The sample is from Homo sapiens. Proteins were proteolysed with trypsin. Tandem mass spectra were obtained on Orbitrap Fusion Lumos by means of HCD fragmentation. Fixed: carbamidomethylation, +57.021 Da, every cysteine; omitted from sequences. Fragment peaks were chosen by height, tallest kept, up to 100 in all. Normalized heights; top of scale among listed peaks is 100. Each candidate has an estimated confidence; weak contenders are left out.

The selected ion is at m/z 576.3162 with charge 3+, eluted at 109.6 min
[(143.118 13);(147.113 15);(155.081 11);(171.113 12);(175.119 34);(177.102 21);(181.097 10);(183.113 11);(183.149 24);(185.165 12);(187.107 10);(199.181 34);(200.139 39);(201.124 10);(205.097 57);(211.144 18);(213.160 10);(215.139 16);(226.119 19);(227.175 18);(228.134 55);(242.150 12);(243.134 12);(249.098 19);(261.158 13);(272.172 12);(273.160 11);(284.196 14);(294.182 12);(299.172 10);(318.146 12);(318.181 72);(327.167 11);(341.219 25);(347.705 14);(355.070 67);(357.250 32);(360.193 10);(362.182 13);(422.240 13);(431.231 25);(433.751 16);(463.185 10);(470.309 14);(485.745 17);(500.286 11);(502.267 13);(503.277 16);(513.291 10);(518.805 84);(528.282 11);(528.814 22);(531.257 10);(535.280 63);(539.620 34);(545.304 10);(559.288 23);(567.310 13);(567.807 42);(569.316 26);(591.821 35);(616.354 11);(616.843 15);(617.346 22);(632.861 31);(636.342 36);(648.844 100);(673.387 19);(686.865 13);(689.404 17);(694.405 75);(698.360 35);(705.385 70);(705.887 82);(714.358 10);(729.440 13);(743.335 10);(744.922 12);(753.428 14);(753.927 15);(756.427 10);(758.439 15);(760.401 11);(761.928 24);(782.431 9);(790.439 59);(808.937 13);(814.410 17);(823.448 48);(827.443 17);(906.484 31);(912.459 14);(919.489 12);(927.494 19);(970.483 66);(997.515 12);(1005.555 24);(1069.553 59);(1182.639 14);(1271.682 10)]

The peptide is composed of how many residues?
The peptide is 14 residues long.

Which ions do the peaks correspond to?
* 175.119 = y1 +R
* 694.405 = y5
* 347.705 = y5++
* 823.448 = y6 +E
* 970.483 = y7 +M[Oxidation]
* 485.745 = y7++
* 1069.553 = y8 +V
* 535.280 = y8++
* 1182.639 = y9 +I
* 591.821 = y9++
* 648.844 = y10++ +N
* 705.385 = y11++ +L
* 761.928 = y12++ +L
* 790.439 = y13++ +G
* 205.097 = b2 +FG
* 318.181 = b3 +L
* 545.304 = b5 +LN
* 906.484 = y7-CH4SO
* 1005.555 = y8-CH4SO
* 503.277 = y8-CH4SO++
* 616.843 = y10-CH4SO++
* 673.387 = y11-CH4SO++
* 758.439 = y13-CH4SO++
* 528.282 = b5-NH3
* 177.102 = a2
* 284.196 = GLL internal
* 341.219 = LLN internal
* 360.193 = IVM[Oxidation] internal
* 617.346 = y10-CH4SO++ 13C
* 705.887 = y11++ 13C

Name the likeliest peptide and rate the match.
- FGLLNIVM[Oxidation]EPFFKR (prob. 99%)

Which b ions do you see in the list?
b2, b3 and b5.

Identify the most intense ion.
m/z 648.844 is assigned as y10++, that is, the last 10 residues (NIVMEPFFKR), charge 2+.